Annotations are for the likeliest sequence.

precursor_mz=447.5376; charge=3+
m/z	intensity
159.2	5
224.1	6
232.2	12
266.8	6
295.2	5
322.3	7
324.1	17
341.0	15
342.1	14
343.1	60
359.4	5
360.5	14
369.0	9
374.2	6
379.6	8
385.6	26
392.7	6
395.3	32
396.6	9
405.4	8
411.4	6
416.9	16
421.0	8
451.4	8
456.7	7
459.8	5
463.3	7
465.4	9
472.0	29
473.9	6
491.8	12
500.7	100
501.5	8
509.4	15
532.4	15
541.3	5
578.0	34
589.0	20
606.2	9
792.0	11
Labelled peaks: 232.2 -> y2+ +GR, 395.3 -> y3+ +Y, 295.2 -> y4++ +H[Carbamidomethyl], 416.9 -> y6++ +NE, 578.0 -> y9++ +HQG, 385.6 -> y9+++, 324.1 -> b2+ +WH, 473.9 -> b7++, 509.4 -> b4+ or y8++
Best hit: WHQGNEH[Carbamidomethyl]YGR
Confidence: low
Alternative assignments: WHQGNE[Carbamidomethyl]HYGR [very low]
The peaks do not settle the modification site.
Observed mass: 1339.591 Da

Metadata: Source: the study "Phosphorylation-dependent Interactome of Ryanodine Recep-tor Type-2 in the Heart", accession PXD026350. Species of origin: Mus musculus. Sample conditions: material: heart ventricle lysate. The sample was digested using trypsin. Instrument used: LTQ Orbitrap Discovery. Fragmentation used: CID. Fragments were measured at unit resolution, so match them within 0.5 m/z.